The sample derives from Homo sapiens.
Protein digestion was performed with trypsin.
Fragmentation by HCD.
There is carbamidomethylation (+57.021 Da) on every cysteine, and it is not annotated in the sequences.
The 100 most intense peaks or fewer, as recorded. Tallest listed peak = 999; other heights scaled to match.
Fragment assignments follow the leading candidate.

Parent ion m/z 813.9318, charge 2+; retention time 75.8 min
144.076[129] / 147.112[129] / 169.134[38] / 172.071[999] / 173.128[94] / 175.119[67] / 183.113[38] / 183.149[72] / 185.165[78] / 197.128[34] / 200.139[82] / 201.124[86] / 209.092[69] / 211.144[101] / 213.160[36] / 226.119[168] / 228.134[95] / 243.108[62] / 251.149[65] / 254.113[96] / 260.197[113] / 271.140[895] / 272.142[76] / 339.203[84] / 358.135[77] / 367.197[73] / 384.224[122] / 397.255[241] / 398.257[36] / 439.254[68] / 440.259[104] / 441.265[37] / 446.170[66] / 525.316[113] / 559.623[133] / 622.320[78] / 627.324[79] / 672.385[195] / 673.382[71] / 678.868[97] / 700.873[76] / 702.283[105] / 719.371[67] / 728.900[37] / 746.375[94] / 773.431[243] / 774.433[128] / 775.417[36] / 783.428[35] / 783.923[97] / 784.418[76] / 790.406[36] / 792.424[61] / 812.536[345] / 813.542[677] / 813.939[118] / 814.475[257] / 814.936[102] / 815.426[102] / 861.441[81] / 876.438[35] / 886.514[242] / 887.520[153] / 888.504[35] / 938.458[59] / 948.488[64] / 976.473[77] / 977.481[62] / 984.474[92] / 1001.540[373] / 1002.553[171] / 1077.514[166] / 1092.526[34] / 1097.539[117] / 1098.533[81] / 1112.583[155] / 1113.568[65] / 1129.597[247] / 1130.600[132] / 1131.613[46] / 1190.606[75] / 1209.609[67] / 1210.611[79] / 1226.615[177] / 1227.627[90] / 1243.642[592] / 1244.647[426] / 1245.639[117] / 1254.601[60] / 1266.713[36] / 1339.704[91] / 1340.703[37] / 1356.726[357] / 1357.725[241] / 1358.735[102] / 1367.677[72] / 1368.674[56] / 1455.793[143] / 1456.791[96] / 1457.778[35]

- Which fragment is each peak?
  147.112 = y1 +K, 260.197 = y2 +I, 397.255 = y3 +H, 525.316 = y4 +Q, 672.385 = y5 +F, 773.431 = y6 +T, 886.514 = y7 +L, 1001.540 = y8 +D, 1129.597 = y9 +Q, 1243.642 = y10 +N, 622.320 = y10^2, 1356.726 = y11 +L, 678.868 = y11^2, 1455.793 = y12 +V, 172.071 = b1 +(+43.01)-Q, 271.140 = b2 +V, 384.224 = b3 +L, 1367.677 = b11, 1226.615 = y10-NH3, 1339.704 = y11-NH3, 254.113 = b2-NH3, 367.197 = b3-NH3, 938.458 = b8-NH3, 144.076 = a1, 185.165 = int(VL-CO), 200.139 = int(LN-CO), 213.160 = int(VL), 228.134 = int(LN), 243.108 = int(NQ), 251.149 = int(HI), 358.135 = int(NQD), 272.142 = b2 13C, 398.257 = y3 13C, 774.433 = y6 13C, 887.520 = y7 13C, 1130.600 = y9 13C, 1131.613 = y9 13C2, 1227.627 = y10-NH3 13C, 1244.647 = y10 13C, 1340.703 = y11-NH3 13C, 1357.725 = y11 13C, 1358.735 = y11 13C2, 1368.674 = b11 13C, 1456.791 = y12 13C

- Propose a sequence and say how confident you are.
  (+43.01)-QVLNQDLTFQHIK
Confidence: high, 99%
Close rivals: none

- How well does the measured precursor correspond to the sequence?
  Error -2.2 ppm vs. calculated m/z 813.9336.

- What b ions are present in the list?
  b1, b2, b3 and b11.